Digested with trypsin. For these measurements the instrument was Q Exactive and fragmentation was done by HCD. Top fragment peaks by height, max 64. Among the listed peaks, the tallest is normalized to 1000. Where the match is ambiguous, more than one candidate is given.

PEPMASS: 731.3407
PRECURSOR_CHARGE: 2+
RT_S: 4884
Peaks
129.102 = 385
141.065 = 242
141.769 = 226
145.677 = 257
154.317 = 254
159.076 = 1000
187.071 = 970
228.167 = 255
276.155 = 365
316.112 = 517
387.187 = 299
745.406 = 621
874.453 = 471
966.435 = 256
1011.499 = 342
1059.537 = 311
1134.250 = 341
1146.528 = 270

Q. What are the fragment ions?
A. 276.16 -> y2; 745.41 -> y6; 874.45 -> y7; 1059.54 -> y9; 187.07 -> b2; 316.11 -> b3; 129.10 -> y1-H2O; 387.19 -> y3-NH3; 159.08 -> a2

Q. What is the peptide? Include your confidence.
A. {"DAESNAELEVQEK": "high"}

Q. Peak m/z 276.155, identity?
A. m/z 276.155 = y2; the last 2 residues (EK), charge 1+.

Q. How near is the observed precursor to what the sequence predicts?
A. Calc. m/z 731.3388, error +2.6 ppm.